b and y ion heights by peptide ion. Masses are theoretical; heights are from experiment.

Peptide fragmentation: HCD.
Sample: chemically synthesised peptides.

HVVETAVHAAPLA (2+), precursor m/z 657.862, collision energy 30
203.139 9 y2
237.135 90 b2
300.192 100 y3
336.203 13 b3
371.229 15 y4
437.233 61 b8^2
472.751 55 b9^2
508.270 72 b10^2
579.325 14 y6
613.338 11 b12^2
637.330 25 b6
736.399 28 b7
873.458 15 b8
944.495 21 b9
979.521 11 y10
1015.532 49 b10
1078.589 40 y11

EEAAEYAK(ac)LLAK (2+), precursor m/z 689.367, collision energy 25
147.113 20 y1
218.150 52 y2
259.092 29 b2
330.130 19 b3
331.234 28 y3
401.167 12 b4
424.766 4 y7^2
444.318 23 y4
489.287 4 y8^2
524.805 5 y9^2
530.209 11 b5
560.324 7 y10^2
614.424 30 y5
685.461 65 y6
693.273 7 b6
764.310 4 b7
848.524 100 y7
934.415 5 b8
977.567 78 y8
1047.499 9 b9
1048.604 46 y9
1119.641 53 y10
1160.583 11 b10
1231.620 4 b11

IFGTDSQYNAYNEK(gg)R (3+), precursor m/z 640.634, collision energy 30
175.119 22 y1
261.160 42 b2
273.653 1 y3^2
318.181 8 b3
330.675 1 y4^2
412.206 8 y5^2
417.257 27 y2
419.229 1 b4
447.725 5 y6^2
504.746 4 y7^2
534.256 6 b5
546.299 28 y3
586.278 5 y8^2
621.288 3 b6
650.307 4 y9^2
660.342 92 y4
693.823 9 y10^2
749.346 12 b7
751.337 9 y11^2
801.861 10 y12^2
823.406 100 y5
830.372 44 y13^2
894.443 74 y6
903.906 36 y14^2
912.410 5 b8
1008.486 85 y7
1026.453 3 b9
1097.490 5 b10
1171.549 57 y8
1299.608 8 y9
1386.640 5 y10
1501.667 1 y11

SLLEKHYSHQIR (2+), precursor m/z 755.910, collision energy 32
175.119 17 y1
201.123 39 b2
288.203 4 y2
314.207 22 b3
416.262 8 y3
443.250 10 b4
470.741 17 y7^2
534.789 22 y8^2
553.320 12 y4
599.310 13 y9^2
640.353 29 y5
655.852 26 y10^2
668.854 4 b11^2
712.394 4 y11^2
803.416 58 y6
871.467 8 b7
940.475 100 y7
958.499 3 b8
1068.570 23 y8
1095.558 3 b9
1197.612 18 y9
1223.617 2 b10
1310.696 8 y10
1336.701 3 b11

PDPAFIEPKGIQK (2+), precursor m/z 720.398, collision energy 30
147.113 13 y1
213.087 31 b2
275.171 3 y2
310.140 5 b3
381.177 16 b4
445.277 7 y4
528.245 18 b5
530.313 10 y9^2
565.832 5 y10^2
573.372 3 y5
614.358 100 y11^2
641.329 5 b6
670.425 48 y6
671.872 11 y12^2
770.372 2 b7
799.467 25 y7
912.551 29 y8
1059.620 28 y9
1130.657 10 y10
1227.710 13 y11

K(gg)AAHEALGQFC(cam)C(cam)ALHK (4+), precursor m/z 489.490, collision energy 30
147.113 28 y1
234.650 2 y4^2
261.643 6 b4^2
284.172 39 y2
298.159 5 b8^3
314.665 8 y5^2
326.164 12 b5^2
361.683 18 b6^2
394.681 19 y6^2
397.256 17 y3
418.225 34 b7^2
446.735 21 b8^2
468.215 34 y7^2
468.293 33 y4
510.765 33 b9^2
522.278 8 b4
532.244 7 y8^2
547.926 8 y14^3
560.755 51 y9^2
571.605 16 y15^3
584.299 11 b10^2
617.297 30 y10^2
628.324 100 y5
652.816 19 y11^2
717.337 8 y12^2
722.358 14 b6
785.866 4 y13^2
788.354 78 y6
821.385 7 y14^2
835.442 20 b7
856.903 5 y15^2
892.464 10 b8
935.423 39 y7
1020.522 5 b9
1063.481 4 y8
1120.503 10 y9

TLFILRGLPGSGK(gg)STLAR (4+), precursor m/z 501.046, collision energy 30
175.119 10 y1
215.139 42 b2
246.156 10 y2
359.240 14 y3
362.207 4 b3
363.200 2 y10^3
395.233 13 y6^2
423.743 13 y7^2
457.795 2 b8^2
460.288 26 y4
467.259 9 y8^2
495.770 2 y9^2
509.630 9 y14^3
544.296 74 y10^2
547.320 100 y5
548.314 23 b15^3
578.348 3 b11^2
588.376 1 b5
596.348 66 y16^3
600.838 1 y11^2
606.859 3 b12^2
634.042 4 y17^3
707.400 4 y13^2
763.942 27 y14^2
789.458 7 y6
801.498 4 b7
820.484 12 y15^2
846.479 10 y7
894.018 3 y16^2
914.582 6 b8
933.511 5 y8
990.533 8 y9
1087.585 5 y10

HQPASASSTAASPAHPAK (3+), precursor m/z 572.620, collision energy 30
147.113 6 y1
218.150 4 y2
261.127 1 b5^2
266.125 71 b2
296.646 7 b6^2
310.679 29 y6^2
315.203 54 y3
340.162 21 b7^2
354.195 23 y7^2
389.714 7 y8^2
434.201 13 b9^2
452.262 11 y4
469.720 13 b10^2
475.756 8 y10^2
505.239 10 b11^2
519.272 6 y11^2
521.247 10 b5
523.299 8 y5
548.755 5 b12^2
562.788 2 y12^2
592.284 32 b6
620.352 100 y6
641.823 1 y14^2
679.316 26 b7
701.329 7 b15^2
707.383 85 y7
725.868 37 y16^2
766.348 16 b8
778.421 98 y8
849.458 52 y9
867.396 14 b9
938.433 13 b10
950.505 17 y10
1009.470 7 b11
1037.537 8 y11
1096.502 5 b12
1124.569 4 y12
1264.592 3 b14

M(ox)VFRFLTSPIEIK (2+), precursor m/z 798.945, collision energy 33
147.113 74 y1
247.111 6 b2
260.197 100 y2
389.239 29 y3
394.180 4 b3
405.720 4 b6^2
456.244 7 b7^2
499.760 10 b8^2
502.324 4 y4
548.286 15 b9^2
550.281 4 b4
599.376 33 y5
604.828 14 b10^2
669.350 8 b11^2
686.408 12 y6
697.349 3 b5
725.427 7 y12^2
787.456 11 y7
810.433 16 b6
900.540 5 y8
911.481 21 b7
998.513 72 b8
1047.609 8 y9
1208.650 26 b10
1337.692 80 b11
1350.778 3 y11
1450.776 14 b12

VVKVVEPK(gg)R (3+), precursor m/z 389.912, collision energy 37
175.119 51 y1
199.144 18 b2
257.658 9 y3^2
327.239 19 b3
417.257 9 y2
426.307 21 b4
485.296 3 y7^2
514.310 100 y3
525.376 3 b5
643.352 20 y4
742.421 50 y5
841.489 43 y6

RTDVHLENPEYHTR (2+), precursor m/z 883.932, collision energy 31
175.119 40 y1
258.156 10 b2
276.167 14 y2
373.183 100 b3
413.226 7 y3
472.251 16 b4
576.289 45 y4
596.291 7 b10^2
609.310 7 b5
648.310 7 y10^2
746.352 9 b12^2
796.876 10 b13^2
802.384 21 y6
805.882 17 y13^2
851.437 33 b7
916.427 41 y7
965.480 17 b8
1045.470 12 y8
1158.554 15 y9
1191.575 34 b10
1295.613 18 y10
1354.639 10 b11
1394.681 43 y11
1491.698 7 b12
1509.708 6 y12
1592.745 8 b13

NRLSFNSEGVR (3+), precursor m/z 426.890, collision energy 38
175.119 49 y1
236.137 2 b4^2
271.151 34 b2
274.187 8 y2
331.209 100 y3
384.235 16 b3
460.251 25 y4
471.267 59 b4
547.283 37 y5
618.336 24 b5
661.326 10 y6
732.379 11 b6
819.411 3 b7

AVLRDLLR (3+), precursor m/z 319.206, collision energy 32
171.113 7 b2
175.119 63 y1
288.203 16 y2
336.711 14 y5^2
393.253 100 y6^2
401.287 33 y3
442.787 35 y7^2
516.314 41 y4